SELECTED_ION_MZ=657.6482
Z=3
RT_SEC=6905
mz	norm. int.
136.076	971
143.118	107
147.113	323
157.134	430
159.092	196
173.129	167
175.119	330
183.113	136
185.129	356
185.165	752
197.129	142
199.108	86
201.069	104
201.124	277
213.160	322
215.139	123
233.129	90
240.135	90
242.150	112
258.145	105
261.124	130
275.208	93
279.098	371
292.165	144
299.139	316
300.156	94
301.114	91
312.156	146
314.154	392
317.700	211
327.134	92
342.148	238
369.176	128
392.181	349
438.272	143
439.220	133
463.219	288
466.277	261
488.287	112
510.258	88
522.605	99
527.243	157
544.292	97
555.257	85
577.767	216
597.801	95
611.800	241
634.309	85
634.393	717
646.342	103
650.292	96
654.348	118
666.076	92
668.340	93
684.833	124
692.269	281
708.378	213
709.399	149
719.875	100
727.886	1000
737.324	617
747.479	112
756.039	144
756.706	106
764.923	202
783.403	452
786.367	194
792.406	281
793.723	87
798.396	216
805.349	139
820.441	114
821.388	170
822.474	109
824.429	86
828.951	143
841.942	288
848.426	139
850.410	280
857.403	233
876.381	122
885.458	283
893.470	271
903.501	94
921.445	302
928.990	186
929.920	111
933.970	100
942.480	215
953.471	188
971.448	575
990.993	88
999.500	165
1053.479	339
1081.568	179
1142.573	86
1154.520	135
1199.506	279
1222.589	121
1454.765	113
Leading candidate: ISEWSTITPTHAASNC(nem)K
Assignment confidence: 90%
Modifications: N-ethylmaleimide on C16 | Error: +1.2 ppm | Bonds covered: 7 of 16 | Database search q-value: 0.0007 | Measured neutral mass: 1969.923 Da
Interpreted peaks: 1053.479 [y9]; 147.113 [y1]; 201.124 [b2]; 577.767 [y10 2+]; 159.092 [Imm-W]; 821.388 [y14 2+]; 173.129 [a2]; 527.243 [y9 2+]; 312.156 [b3-H2O]; 183.113 [b2-H2O]; 1154.520 [y10]; 684.833 [y12 2+]; 634.309 [y11 2+]

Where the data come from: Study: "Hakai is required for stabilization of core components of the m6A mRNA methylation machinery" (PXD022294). Organism of origin: Drosophila melanogaster. The sample: strain: S2R+; material: cells; genotype: control knockdown (lacZ dsRNA). The proteins had been digested by trypsin. Mass spectrometer Q Exactive Plus, fragmentation HCD.